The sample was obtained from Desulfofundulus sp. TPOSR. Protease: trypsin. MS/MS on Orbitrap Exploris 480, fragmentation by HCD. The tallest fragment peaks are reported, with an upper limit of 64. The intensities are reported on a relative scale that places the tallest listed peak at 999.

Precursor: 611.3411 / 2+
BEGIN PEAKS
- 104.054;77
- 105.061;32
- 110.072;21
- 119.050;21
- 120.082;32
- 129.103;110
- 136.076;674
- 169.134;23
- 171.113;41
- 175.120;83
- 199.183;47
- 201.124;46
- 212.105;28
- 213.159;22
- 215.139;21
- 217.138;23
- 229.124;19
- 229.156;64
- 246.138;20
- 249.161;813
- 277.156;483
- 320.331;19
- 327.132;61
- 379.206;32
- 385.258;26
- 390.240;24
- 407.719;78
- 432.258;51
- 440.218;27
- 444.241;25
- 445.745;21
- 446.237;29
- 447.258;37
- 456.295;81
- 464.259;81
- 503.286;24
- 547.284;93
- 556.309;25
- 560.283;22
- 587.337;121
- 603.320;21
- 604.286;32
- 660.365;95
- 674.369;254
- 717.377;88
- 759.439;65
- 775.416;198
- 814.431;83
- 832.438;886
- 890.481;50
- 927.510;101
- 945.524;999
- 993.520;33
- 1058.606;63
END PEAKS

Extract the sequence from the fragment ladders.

Given a precursor m/z of 611.3411 and a charge of 2+, the neutral mass equals 1220.668 Da.

Here is the y series, read from the C-terminus and starting from water plus a proton (19.018):
y2 229.156: +210.138 = a gap that could be L/I + P
y3 385.258: +156.102 = R
y4 456.295: +71.037 = A
y5 587.337: +131.042 = M
y6 674.369: +87.032 = S
y7 775.416: +101.047 = T
y8 832.438: +57.022 = G
y9 945.524: +113.086 = L/I
y10 1058.606: +113.082 = L/I
Difference between MH+ and the last y ion: 163.07 = Y

Beginning at a proton (1.007), read the b ions from the N-terminus:
b2 277.156: +276.149 = a gap that could be L/I + Y
b3 390.240: +113.084 = L/I
b4 447.258: +57.018 = G
b? 993.520: +546.262 = a gap (residues unknown)
Going from the last b ion to the whole peptide (MH+ minus water): 210.14 = a gap that could be L/I + P

Putting the steps together: YLLGTSMAR<gap 210.138>. This is not a full sequence. L stands for leucine or isoleucine, which have the same mass.

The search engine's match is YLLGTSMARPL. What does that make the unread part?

PL weighs 210.137, for the gap of 210.138.
Whole peptide: calculated 1220.659 Da, measured 1220.668.

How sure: 99%
Fragment assignments: imm M 104.054, imm Y 136.076, int. LG 171.113, y2 229.156, a2 249.161, b2 277.156, y7-H2O^2 379.206, y3 385.258, b3 390.240, y8-H2O^2 407.719, b4 447.258, y4 456.295, y9-H2O^2 464.259, y5 587.337, y6 674.369, y7 775.416, y8-H2O 814.431, y8 832.438, y9-H2O 927.510, y9 945.524, b9 993.520, y10 1058.606